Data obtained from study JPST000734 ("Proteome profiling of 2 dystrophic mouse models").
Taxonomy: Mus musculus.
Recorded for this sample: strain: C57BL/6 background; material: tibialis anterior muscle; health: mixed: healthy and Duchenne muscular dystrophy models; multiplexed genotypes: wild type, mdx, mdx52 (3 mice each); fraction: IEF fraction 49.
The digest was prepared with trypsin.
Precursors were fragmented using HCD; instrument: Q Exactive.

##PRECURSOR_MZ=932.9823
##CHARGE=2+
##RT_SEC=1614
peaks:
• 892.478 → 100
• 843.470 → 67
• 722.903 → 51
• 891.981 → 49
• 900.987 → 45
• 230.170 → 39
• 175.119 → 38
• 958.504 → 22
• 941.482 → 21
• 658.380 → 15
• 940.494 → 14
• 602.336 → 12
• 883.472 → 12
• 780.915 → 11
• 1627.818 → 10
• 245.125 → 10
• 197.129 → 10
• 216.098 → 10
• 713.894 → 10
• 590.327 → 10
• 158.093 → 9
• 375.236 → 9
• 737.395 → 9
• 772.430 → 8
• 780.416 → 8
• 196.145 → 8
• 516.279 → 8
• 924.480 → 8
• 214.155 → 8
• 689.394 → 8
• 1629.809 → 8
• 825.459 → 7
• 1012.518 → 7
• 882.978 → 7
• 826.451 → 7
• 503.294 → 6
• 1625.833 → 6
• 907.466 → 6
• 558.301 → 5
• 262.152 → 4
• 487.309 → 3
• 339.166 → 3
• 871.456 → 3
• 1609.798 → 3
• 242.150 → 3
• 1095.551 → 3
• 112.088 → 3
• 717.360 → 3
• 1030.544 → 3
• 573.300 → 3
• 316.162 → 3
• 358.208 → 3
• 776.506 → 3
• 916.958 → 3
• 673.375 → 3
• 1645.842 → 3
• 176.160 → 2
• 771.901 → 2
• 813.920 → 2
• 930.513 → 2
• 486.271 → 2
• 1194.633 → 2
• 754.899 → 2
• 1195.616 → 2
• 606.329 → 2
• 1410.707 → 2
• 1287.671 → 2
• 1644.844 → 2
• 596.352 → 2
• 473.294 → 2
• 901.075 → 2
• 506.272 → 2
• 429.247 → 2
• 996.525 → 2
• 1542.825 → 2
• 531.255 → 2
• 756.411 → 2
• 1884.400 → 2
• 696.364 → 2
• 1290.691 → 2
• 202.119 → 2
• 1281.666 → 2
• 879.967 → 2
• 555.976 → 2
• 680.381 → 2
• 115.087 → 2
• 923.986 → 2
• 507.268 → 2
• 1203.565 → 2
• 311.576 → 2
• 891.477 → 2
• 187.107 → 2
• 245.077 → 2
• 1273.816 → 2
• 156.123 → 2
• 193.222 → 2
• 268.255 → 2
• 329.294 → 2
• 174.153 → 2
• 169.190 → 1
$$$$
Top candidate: QLDEK(tmt)DAM(ox)VSQLSR
Reliability: 90%
Mods: a TMT 6/10/11-plex tag on K5 and oxidation on M8
Molecular formula: C74[13C]4H134N21[15N]O28S
Calculated mass: 1863.9563 Da
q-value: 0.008
Species: Mus musculus
Fragment assignments:
* 843.470 = b5
* 722.903 = y11-CH4SO++
* 900.987 = precursor-CH4SO++
* 230.170 = tag ion
* 175.119 = y1
* 958.504 = b6
* 941.482 = b6-NH3
* 940.494 = b6-H2O
* 602.336 = DEK(tmt) internal
* 245.125 = y2-NH3
* 590.327 = y5
* 158.093 = y1-NH3
* 375.236 = y3
* 772.430 = y7-CH4SO
* 924.480 = precursor-NH3++
* 214.155 = a2
* 689.394 = y6
* 1012.518 = b7-NH3
* 826.451 = b5-NH3
* 503.294 = y4
* 907.466 = y8
* 262.152 = y2
* 339.166 = b3-H2O
* 242.150 = b2
* 112.088 = imm R-NH3
* 717.360 = DEK(tmt)D internal
* 573.300 = y5-NH3
* 358.208 = y3-NH3
* 673.375 = EK(tmt)DA internal
* 930.513 = a6
* 486.271 = y4-NH3
* 754.899 = y11++
* 506.272 = b7-H2O++
* 923.986 = precursor-H2O++